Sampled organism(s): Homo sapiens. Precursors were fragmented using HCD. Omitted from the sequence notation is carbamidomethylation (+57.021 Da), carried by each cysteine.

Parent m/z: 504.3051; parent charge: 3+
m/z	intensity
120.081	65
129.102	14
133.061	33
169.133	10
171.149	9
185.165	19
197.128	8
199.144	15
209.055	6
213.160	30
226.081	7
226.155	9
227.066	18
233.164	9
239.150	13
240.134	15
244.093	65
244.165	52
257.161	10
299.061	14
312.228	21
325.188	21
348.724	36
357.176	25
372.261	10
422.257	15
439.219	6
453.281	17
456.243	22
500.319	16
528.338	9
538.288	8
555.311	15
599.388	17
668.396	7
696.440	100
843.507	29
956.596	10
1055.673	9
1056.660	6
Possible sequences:
  DQLVVLFPVQKPK, 0.99
Molecular formula: C72H119N17O18 | Calculated mass: 1509.8919 Da | Bond coverage: 10 of 12 | Organism: Homo sapiens | Order not fixed by the main ion series: D1-Q2, P12-K13
Annotation:
| m/z | ion |
|---|---|
| 244.165 | y2 |
| 372.261 | y3 |
| 500.319 | y4 |
| 599.388 | y5 |
| 696.440 | y6 |
| 348.724 | y6²⁺ |
| 843.507 | y7 |
| 422.257 | y7²⁺ |
| 956.596 | y8 |
| 528.338 | y9²⁺ |
| 244.093 | b2 |
| 357.176 | b3 |
| 456.243 | b4 |
| 555.311 | b5 |
| 668.396 | b6 |
| 129.102 | y1-H2O |
| 226.155 | y2-H2O |
| 226.081 | b2-H2O |
| 227.066 | b2-NH3 |
| 439.219 | b4-NH3 |
| 538.288 | b5-NH3 |
| 169.133 | internal PV-CO |
| 171.149 | internal VV-CO |
| 185.165 | internal LV-CO |
| 197.128 | internal PV |
| 199.144 | internal VV |
| 213.160 | internal LV |
| 257.161 | internal QK |
| 312.228 | internal LVV |
| 325.188 | internal PVQ |
| 453.281 | internal PVQK |
| 120.081 | immonium F |